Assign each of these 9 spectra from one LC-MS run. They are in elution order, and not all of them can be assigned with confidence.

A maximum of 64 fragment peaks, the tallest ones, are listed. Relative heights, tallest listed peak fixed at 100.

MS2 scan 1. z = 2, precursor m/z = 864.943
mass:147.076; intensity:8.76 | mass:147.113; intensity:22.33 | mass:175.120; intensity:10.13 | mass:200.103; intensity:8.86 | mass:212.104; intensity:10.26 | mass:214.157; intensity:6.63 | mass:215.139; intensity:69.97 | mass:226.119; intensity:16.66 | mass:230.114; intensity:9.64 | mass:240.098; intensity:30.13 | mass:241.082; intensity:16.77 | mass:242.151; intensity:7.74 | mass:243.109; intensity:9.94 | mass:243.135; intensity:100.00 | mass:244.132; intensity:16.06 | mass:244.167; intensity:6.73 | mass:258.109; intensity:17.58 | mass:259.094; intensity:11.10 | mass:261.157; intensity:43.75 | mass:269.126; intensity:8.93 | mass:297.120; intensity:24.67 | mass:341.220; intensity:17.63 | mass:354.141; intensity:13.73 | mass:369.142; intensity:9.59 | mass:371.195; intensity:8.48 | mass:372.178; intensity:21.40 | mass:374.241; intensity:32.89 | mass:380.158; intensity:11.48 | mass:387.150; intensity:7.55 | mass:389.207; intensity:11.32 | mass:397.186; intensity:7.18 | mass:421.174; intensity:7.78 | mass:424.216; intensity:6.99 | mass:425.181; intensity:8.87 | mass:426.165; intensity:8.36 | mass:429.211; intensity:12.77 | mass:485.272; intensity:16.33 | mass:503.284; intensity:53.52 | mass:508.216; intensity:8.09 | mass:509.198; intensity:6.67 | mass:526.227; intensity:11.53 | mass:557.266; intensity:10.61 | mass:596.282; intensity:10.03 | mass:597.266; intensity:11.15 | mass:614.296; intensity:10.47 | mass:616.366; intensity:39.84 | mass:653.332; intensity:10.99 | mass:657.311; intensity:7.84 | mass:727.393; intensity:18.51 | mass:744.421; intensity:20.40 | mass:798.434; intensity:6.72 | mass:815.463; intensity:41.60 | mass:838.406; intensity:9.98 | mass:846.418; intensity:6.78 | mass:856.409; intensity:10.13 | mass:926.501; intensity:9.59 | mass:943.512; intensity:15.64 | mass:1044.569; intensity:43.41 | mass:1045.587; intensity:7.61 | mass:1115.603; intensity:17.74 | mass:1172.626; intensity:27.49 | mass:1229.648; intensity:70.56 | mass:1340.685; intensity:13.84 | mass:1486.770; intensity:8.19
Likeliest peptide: no confident match

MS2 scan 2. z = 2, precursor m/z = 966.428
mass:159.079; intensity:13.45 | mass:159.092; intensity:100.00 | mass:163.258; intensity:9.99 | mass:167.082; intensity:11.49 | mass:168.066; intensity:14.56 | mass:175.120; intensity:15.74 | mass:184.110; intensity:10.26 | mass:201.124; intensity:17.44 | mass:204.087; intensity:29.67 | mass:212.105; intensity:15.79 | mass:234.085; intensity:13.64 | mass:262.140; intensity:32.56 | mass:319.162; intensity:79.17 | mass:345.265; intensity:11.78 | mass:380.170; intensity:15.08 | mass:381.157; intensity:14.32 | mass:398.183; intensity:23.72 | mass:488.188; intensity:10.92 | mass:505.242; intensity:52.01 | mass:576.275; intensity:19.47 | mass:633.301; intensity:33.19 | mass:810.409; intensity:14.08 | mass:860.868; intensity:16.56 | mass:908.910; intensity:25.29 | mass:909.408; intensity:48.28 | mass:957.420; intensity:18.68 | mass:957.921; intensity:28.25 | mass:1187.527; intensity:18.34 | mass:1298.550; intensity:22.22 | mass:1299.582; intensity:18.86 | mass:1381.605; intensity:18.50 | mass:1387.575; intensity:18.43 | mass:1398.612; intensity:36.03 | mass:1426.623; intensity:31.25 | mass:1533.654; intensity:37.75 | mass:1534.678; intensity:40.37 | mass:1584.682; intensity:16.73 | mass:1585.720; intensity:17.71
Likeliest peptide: NPWGNEREWEGAWGDK as its M+1 isotope - very high
Stretches of unproven order: G4-E10, D15-K16
Peak labels: imm W 159.09, a2 184.11, b2 212.11, y2 262.14, y3 319.16, b3-H2O 380.17, b3-NH3 381.16, b3 398.18, y4 505.24, y5 576.28, y6 633.30, y15++ 908.91, y15++ 13C 909.41, parent-NH3++ 957.42, parent-NH3++ 13C 957.92, b10 1298.55, b12 1426.62

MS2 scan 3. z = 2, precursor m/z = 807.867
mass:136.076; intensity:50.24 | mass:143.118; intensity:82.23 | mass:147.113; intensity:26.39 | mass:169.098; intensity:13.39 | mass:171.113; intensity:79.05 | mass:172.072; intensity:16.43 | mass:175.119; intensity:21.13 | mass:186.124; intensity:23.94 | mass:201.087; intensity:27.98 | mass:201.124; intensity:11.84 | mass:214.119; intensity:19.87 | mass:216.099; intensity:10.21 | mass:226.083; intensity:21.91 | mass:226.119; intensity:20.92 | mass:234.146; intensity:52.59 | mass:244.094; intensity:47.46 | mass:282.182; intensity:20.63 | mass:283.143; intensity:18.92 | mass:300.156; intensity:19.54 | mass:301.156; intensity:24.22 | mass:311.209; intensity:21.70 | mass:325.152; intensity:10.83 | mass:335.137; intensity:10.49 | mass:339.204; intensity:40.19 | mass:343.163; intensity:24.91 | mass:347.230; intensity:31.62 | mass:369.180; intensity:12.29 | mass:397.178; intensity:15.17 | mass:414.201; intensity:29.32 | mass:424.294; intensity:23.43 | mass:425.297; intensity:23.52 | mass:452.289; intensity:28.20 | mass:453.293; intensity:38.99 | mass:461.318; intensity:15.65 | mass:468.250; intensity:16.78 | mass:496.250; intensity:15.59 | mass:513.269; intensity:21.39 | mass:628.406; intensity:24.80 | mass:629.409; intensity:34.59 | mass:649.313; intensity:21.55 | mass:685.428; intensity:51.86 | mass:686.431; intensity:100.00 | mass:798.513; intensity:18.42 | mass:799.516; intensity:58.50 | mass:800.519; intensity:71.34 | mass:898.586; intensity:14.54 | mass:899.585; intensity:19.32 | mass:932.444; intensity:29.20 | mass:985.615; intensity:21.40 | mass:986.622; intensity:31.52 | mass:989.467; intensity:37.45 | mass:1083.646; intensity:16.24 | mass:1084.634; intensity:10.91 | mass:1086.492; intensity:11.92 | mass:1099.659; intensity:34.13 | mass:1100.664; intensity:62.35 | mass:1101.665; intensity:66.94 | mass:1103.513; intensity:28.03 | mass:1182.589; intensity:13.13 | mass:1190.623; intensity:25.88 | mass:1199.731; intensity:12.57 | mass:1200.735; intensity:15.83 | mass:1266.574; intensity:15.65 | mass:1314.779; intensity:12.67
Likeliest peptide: EAFYNGPWGTMNAR as its M+1 isotope - high
Stretches of unproven order: E1-A2, P7-W8, G9-A13
Peak labels: imm Y 136.08, y1 175.12, b2 201.09, y6 649.31, y8 932.44, y9 989.47, y10-NH3 1086.49, y10 1103.51, y11 1266.57

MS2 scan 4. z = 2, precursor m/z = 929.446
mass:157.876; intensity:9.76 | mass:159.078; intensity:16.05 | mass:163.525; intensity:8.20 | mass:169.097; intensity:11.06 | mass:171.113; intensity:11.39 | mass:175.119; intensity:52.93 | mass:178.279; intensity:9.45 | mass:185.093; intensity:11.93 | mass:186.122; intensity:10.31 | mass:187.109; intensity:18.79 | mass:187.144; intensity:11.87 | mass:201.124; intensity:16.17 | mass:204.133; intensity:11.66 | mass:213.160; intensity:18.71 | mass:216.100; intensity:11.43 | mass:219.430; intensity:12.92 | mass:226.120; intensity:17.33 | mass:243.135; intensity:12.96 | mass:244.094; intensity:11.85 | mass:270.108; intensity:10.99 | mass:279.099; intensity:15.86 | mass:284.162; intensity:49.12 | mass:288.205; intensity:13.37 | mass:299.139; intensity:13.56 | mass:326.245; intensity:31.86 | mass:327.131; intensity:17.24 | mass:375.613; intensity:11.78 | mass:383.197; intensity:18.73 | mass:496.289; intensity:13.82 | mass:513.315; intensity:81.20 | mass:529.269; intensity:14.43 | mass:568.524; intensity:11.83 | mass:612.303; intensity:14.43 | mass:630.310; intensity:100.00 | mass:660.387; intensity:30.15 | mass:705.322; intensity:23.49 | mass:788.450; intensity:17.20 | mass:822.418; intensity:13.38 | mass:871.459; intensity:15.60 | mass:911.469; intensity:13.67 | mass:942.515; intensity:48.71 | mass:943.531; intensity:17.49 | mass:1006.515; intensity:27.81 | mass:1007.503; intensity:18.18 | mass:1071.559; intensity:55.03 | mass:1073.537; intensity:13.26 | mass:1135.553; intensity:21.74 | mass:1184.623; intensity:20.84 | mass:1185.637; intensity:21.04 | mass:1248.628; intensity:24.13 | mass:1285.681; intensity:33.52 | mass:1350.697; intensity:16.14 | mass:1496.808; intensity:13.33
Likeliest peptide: SAYDATLEAM[Oxidation]QFPQIR as its M+1 isotope - very high
Stretches of unproven order: S1-A2, Y3-T6, A9-M10, P13-Q14
Peak labels: b2 159.08, y1 175.12, y2 288.21, y4-NH3 496.29, y4 513.32, y5 660.39, y6 788.45, y8-CH4SO 942.52, y8 1006.52, y9-CH4SO 1071.56, y9 1135.55, y10 1248.63

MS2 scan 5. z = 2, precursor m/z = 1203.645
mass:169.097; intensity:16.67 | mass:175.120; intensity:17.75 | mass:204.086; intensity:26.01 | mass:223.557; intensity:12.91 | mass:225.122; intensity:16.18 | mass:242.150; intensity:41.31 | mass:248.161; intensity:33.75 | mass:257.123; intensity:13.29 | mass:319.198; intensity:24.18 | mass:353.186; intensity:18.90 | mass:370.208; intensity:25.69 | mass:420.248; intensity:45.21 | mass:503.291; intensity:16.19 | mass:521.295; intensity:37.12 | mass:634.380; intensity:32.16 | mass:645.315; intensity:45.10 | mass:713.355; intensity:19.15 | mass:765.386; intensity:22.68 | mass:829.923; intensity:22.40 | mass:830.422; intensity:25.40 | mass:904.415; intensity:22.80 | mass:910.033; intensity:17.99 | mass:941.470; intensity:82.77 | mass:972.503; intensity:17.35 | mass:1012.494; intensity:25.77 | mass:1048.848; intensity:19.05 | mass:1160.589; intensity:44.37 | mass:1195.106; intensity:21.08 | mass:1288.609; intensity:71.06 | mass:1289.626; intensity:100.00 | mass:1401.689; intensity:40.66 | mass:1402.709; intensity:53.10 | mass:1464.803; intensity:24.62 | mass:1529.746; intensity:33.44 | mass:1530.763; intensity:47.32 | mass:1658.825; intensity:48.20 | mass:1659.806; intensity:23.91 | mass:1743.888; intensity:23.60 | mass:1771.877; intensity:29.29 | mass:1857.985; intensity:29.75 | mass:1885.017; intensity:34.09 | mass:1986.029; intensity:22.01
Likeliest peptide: LAGADREIDAFELQQ[Deamidated]ILTTATK as its M+1 isotope - moderate; or LAGADREIDAFELQ[Deamidated]QILTTATK as its M+1 isotope - very low
Peak labels (first sequence): b3 242.15, y2 248.16, y3 319.20, y4 420.25, y5-H2O 503.29, y5 521.30, y6 634.38, b7 713.36, b14++ 765.39, b9 941.47, b10 1012.49, b12 1288.61, b13 1401.69, y13 1464.80, b14 1529.75, b15 1658.83, a16 1743.89, b16 1771.88, b18 1986.03

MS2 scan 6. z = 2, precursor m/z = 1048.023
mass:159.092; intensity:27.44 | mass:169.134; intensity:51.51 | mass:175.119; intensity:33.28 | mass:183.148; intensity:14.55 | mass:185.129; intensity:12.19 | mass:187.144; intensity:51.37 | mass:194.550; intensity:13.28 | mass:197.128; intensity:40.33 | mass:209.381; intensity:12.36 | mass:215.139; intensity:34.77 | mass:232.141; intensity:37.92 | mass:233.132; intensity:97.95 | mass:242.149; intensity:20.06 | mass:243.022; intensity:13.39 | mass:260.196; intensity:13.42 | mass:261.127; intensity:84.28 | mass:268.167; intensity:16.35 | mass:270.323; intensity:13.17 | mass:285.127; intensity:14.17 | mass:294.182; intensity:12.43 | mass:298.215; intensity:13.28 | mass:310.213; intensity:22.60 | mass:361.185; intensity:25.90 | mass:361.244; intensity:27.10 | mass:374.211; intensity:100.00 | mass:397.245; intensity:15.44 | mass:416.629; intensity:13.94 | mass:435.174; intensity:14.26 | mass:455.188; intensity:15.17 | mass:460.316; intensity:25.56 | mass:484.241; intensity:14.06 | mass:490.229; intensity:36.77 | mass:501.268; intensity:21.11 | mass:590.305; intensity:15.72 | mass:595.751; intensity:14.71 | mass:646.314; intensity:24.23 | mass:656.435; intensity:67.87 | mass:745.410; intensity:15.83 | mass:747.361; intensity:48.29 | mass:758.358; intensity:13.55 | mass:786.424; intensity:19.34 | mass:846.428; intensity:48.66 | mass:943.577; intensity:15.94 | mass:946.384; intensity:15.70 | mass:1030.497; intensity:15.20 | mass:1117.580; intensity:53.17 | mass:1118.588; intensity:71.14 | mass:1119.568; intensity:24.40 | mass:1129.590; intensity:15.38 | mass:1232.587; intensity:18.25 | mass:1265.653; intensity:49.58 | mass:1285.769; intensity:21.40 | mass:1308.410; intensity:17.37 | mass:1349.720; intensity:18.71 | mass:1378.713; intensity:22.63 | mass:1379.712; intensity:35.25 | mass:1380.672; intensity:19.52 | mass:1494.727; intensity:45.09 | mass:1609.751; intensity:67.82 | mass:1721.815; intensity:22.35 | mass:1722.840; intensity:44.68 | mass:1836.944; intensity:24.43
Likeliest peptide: M[Oxidation]ILLDDNFASIVTGVEEGR - very high
Stretches of unproven order: M1-I2, L4-D6, N7-F8, A9-I11, G14-V15
Peak labels: y1 175.12, b2-CH4SO 197.13, y2 232.14, a2 233.13, b2 261.13, b3-CH4SO 310.21, y3 361.19, b3 374.21, y4 490.23, y6 646.31, y7 747.36, y8 846.43, y11 1117.58, y11 13C 1118.59, b11-NH3 1232.59, y13 1378.71, y13 13C 1379.71, y16 1721.82

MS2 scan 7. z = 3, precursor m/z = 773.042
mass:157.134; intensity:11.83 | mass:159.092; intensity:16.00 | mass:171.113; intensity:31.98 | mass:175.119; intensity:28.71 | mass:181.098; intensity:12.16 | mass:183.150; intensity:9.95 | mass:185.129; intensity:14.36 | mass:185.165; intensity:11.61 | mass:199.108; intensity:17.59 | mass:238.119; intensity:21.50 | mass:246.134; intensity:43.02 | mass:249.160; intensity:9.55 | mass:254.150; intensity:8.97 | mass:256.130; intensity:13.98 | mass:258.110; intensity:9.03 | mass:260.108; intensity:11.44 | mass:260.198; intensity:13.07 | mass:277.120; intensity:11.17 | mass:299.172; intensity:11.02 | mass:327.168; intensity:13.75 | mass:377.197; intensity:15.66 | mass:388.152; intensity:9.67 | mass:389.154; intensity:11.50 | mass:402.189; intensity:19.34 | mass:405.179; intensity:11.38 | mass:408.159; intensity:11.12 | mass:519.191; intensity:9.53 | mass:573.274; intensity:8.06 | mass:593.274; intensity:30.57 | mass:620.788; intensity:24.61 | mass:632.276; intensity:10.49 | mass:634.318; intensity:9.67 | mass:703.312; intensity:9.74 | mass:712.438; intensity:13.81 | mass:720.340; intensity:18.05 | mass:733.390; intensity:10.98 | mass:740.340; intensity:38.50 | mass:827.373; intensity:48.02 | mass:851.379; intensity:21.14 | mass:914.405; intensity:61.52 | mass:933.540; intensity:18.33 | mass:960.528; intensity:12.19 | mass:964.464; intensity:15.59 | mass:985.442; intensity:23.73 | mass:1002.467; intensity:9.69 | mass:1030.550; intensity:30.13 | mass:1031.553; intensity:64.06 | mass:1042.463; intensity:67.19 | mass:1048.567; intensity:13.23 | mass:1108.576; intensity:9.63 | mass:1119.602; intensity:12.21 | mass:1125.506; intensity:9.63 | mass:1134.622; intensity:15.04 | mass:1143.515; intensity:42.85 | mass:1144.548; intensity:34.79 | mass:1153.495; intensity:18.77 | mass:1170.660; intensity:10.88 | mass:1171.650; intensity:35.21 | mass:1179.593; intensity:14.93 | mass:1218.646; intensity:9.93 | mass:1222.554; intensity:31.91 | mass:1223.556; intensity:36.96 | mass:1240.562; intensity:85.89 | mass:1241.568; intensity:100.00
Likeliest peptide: LAMQEFMILPVGASSFAEAM[Oxidation]R as its M+2 isotope - high
Stretches of unproven order: L1-A2, M3-E5, L9-V11, A17-M20
Peak labels: a2 157.13, y1 175.12, b2 185.13, internal-PVG 254.15, internal-QEF 405.18, internal-EFM 408.16, b5 573.27, y5 593.27, b6-NH3 703.31, b6 720.34, y6 740.34, y7 827.37, b7 851.38, y8 914.41, b8 964.46, y9 985.44, y10 1042.46

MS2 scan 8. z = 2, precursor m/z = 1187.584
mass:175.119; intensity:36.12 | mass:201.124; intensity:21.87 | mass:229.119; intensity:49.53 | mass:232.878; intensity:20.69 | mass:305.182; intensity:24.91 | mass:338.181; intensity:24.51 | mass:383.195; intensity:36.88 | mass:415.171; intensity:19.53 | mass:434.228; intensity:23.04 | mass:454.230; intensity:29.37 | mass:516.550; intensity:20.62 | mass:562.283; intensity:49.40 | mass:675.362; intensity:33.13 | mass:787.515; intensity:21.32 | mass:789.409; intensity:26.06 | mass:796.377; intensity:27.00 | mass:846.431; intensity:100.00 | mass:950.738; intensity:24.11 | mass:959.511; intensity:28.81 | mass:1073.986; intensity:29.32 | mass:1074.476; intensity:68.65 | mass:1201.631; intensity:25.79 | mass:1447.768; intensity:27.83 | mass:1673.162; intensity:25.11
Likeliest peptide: DLATAYDIYM[Oxidation]ELLGNLQEGTK - high
Stretches of unproven order: D1-L2, A3-M10, E11-L12, G19-K21
Peak labels: a2 201.12, b2 229.12, y3 305.18, b4-H2O 383.20, y4 434.23, b5-H2O 454.23, y5 562.28, y6 675.36, y7 789.41, y8 846.43, y9 959.51, y11 1201.63

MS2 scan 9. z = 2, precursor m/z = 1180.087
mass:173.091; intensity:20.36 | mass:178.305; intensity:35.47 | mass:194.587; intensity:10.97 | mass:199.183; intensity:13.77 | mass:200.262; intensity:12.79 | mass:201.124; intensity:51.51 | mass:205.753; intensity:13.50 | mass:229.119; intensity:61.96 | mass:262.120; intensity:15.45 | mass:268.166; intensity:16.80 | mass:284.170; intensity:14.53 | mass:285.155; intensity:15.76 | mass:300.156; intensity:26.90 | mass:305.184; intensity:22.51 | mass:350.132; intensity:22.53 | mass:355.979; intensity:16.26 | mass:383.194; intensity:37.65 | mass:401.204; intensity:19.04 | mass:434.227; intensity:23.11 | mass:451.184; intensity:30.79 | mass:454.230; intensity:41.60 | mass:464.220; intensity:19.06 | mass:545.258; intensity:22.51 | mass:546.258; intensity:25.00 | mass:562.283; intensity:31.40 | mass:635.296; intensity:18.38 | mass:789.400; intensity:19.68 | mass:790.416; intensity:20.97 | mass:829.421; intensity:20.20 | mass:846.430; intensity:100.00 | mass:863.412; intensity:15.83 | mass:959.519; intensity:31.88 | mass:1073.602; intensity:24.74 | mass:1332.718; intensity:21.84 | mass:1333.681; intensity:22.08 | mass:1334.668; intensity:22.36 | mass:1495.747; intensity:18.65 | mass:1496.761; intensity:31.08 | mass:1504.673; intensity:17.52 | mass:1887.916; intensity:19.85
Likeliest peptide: DLATAYDIYMELLGNLQEGTK as its M+1 isotope - very high
Stretches of unproven order: D1-L2, A5-Y6, D7-I8, Y9-L12, N15-L16, G19-K21
Peak labels: internal-AT 173.09, a2 201.12, b2 229.12, internal-LGN 285.16, b3 300.16, y3 305.18, b4-H2O 383.19, b4 401.20, y4 434.23, internal-TAYD 451.18, b5-H2O 454.23, y5-NH3 545.26, y5-NH3 13C 546.26, y5 562.28, b6 635.30, y7 789.40, y8-NH3 829.42, y8 846.43, b8 863.41, y9 959.52, y13 1495.75, y13 13C 1496.76

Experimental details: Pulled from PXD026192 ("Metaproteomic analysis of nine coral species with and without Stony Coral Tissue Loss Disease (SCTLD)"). Coral skeleton with tissue was lysed in 5% SDS by brushing and tip sonication, then reduced (DTT), alkylated (CAA) and trypsin-digested on micro S-traps; label-free bottom-up LC-MS/MS on an Orbitrap Fusion Lumos. Recorded for this sample: organism: Pseudodiploria clivosa; material: coral nubbin (tissue with skeleton). Protease: trypsin. Instrument | Orbitrap Fusion Lumos.